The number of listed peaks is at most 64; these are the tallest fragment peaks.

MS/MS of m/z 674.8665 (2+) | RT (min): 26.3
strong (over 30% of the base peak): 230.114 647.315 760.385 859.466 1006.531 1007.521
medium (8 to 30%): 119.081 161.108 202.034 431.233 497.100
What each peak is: 230.114 b2 | 431.233 y4 | 647.315 y6 | 760.385 y7 | 859.466 y8 | 1006.531 y9
Match: TQLFVITDNAAR
Confidence: 99%
Other candidates: n/a
Modifications: none | Formula: C59H97N17O19 | Mass error: +2.8 ppm | Matched intensity: 75% | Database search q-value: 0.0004 | Source protein: Valine--tRNA ligase (valS, A0A4P9C404) | Observed mass: 1347.718 Da

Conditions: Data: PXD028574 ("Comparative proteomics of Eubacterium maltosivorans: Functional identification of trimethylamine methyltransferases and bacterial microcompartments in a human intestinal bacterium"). Sample from Eubacterium maltosivorans. Conditions of this sample: material: cells; medium: basal medium with 2.5 g/L peptone and 2.5 g/L yeast extract; treatment: betaine; dose: 20 mM; time: late exponential phase. Enzyme: trypsin. Fragmentation: HCD; instrument: Orbitrap Exploris 480.